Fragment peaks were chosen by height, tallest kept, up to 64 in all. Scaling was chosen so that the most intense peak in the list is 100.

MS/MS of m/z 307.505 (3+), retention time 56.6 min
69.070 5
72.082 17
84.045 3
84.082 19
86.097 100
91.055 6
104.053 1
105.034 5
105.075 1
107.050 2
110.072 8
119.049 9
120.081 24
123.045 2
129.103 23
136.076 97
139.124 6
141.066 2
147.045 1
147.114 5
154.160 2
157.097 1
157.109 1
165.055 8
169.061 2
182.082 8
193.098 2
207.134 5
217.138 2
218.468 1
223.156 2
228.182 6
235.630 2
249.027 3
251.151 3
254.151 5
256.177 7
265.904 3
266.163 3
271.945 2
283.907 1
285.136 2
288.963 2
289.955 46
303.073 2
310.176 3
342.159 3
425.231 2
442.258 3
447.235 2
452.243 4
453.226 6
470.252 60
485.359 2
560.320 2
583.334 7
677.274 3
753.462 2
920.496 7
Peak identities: 182.082 is y1+, 470.252 is b4+, 235.630 is b4++, 583.334 is b5+, 452.243 is b4-H2O+, 453.226 is b4-NH3+, 442.258 is a4+, 920.496 is precursor+, 129.103 is internal VG-CO, 157.097 is internal VG, 223.156 is internal HI-CO, 251.151 is internal HI, 285.136 is internal FH, 72.082 is immonium V, 84.082 is immonium K-NH3, 86.097 is immonium L/I, 110.072 is immonium H, 120.081 is immonium F, 136.076 is immonium Y
Rank 1: KGFHIVGY (prob. 90%)
Intensity explained: 70%
Bond coverage: 3 of 7
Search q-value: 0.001
From protein: Histone acetyltransferase KAT5 (KAT5, Q92993)
Protein's organism: Homo sapiens
Neutral mass: 919.493 Da
Order not shown by the fragments: K1-H4, V6-G7

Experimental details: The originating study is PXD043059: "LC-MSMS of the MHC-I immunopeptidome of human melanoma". Species: Homo sapiens. Experimental condition: extract: MHC class I immunoprecipitated peptides. Take into account that no protease digestion was applied to these peptides. The peptides were measured on orbitrap.